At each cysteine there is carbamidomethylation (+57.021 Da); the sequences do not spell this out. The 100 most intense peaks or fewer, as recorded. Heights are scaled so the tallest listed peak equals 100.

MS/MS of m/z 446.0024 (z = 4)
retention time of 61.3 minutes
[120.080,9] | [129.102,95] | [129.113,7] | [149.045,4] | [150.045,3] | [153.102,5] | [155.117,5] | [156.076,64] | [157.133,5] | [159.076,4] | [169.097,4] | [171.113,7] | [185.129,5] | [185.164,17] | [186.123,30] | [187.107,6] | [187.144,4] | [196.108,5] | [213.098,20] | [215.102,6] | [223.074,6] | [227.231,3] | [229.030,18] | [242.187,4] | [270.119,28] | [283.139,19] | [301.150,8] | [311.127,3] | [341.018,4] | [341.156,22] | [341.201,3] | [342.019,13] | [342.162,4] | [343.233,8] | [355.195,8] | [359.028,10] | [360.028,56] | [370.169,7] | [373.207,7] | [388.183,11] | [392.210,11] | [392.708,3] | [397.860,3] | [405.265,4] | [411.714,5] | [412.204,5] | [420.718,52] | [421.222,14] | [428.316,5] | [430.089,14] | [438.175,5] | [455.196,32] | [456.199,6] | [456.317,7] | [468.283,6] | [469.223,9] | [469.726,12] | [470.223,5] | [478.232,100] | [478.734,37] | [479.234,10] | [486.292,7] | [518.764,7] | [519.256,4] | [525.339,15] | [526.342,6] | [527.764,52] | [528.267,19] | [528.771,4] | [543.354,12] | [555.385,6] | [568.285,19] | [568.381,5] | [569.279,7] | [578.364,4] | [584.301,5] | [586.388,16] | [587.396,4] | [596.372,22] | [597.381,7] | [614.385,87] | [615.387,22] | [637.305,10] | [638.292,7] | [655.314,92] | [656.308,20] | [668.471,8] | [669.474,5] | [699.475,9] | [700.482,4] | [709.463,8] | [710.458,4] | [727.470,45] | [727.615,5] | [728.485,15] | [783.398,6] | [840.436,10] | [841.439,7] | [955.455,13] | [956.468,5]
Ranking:
  KLTLSALVDGKSINAGGH, high, 99%
Mods: none
Calculated monoisotopic mass: 1779.9843 Da
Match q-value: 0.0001
Order not fixed by the main ion series: K1-L2
Assignments: {"478.232": "y10²⁺", "655.314": "y7", "614.385": "b6", "156.076": "y1", "420.718": "y9²⁺", "527.764": "y11²⁺", "727.470": "b7", "478.734": "y10²⁺+i", "455.196": "y5", "186.123": "int(GK)", "270.119": "y3", "341.156": "y4", "615.387": "b6+i", "596.372": "b6-H2O", "213.098": "y2", "528.267": "y11²⁺+i", "568.285": "y6", "586.388": "a6", "525.339": "b5-H2O", "421.222": "y9²⁺+i", "955.455": "y10", "543.354": "b5", "388.183": "int(DGKS)", "392.210": "y8²⁺", "479.234": "y10²⁺+2i", "840.436": "y9", "637.305": "y7-H2O", "699.475": "a7", "469.223": "y10-H2O²⁺", "709.463": "b7-H2O", "343.233": "b3", "301.150": "int(DGK)", "373.207": "int(TLSA)", "841.439": "y9+i", "456.317": "b4", "518.764": "y11-H2O²⁺", "638.292": "y7-NH3", "215.102": "int(VD)", "456.199": "y5+i", "187.107": "int(VD-CO)", "526.342": "b5-H2O+i", "584.301": "y12²⁺", "157.133": "int(AL-CO)", "185.129": "int(AL)", "412.204": "y9-NH3²⁺", "411.714": "y9-H2O²⁺", "438.175": "y5-NH3", "519.256": "y11-NH3²⁺", "587.396": "a6+i", "242.187": "b2", "528.771": "y11²⁺+2i", "159.076": "int(SA)", "342.162": "y4+i", "700.482": "a7+i", "392.708": "y8²⁺+i"}

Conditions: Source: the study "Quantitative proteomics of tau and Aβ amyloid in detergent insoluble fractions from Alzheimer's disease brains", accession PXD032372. The sample comes from Homo sapiens. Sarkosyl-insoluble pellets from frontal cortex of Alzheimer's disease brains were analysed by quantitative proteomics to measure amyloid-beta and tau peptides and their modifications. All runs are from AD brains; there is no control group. Recorded for this sample: material: frontal cortex; clinical group: Alzheimer's disease. Digestion protease: Lys-N. The instrument in this experiment was Orbitrap Eclipse; ions were fragmented by HCD.